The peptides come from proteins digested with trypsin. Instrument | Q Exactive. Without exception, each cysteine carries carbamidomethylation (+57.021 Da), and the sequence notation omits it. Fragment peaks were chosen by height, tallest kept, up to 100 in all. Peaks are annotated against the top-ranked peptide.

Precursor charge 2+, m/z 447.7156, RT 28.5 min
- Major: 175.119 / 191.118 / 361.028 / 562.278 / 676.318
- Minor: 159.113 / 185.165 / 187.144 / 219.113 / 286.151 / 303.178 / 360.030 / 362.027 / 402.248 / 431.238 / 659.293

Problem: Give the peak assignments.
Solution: 175.119 y1, 303.178 y2, 402.248 y3, 562.278 y4, 676.318 y5, 219.113 b2, 286.151 y2-NH3, 659.293 y5-NH3, 191.118 a2

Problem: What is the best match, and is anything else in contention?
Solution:
1) AFNCVQR | 99%

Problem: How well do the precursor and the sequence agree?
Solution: Error in ppm: -1.3 (calculated m/z 447.7162).

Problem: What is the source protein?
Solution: Uncharacterized protein (THAPSDRAFT_24965, B8CD32, Thalassiosira pseudonana), residues 98 to 104.

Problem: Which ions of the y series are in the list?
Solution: y1, y2, y3, y4 and y5.

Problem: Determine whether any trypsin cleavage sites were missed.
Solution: None.